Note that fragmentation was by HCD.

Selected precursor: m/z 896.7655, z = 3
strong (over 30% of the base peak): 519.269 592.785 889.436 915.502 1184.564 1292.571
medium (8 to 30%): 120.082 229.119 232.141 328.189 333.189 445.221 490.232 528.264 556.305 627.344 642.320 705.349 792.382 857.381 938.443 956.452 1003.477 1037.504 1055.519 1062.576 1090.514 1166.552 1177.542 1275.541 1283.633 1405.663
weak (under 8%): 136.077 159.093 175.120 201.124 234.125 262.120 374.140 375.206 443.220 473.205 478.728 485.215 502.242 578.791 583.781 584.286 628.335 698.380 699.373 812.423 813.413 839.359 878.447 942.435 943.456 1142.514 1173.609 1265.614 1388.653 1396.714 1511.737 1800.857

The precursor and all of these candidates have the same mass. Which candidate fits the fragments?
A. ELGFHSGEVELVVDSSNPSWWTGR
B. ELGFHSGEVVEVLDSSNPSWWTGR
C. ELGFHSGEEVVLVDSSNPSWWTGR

Choose B, ELGFHSGEVVEVLDSSNPSWWTGR. Matched b and y ions: 19 for A, 26 for B and 19 for C.

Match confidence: almost certain, 99%
Peak assignments:
120.082	immonium F
159.093	immonium W
175.120	y1
201.124	int. EV-CO
229.119	int. EV
232.141	y2
328.189	int. EVV
333.189	y3
445.221	y7^2
478.728	b9^2
485.215	int. NPSW
502.242	y8^2
519.269	y4
528.264	b10^2
583.781	b11-H2O^2
584.286	b5
592.785	b11^2
642.320	b12^2
705.349	y5
792.382	y6
857.381	b8
889.436	y7
938.443	b9-H2O
956.452	b9
1003.477	y8
1037.504	b10-H2O
1055.519	b10
1090.514	y9
1166.552	b11-H2O
1177.542	y10
1184.564	b11
1265.614	b12-H2O
1275.541	y11-NH3
1283.633	b12
1292.571	y11
1396.714	b13
1405.663	y12
1511.737	b14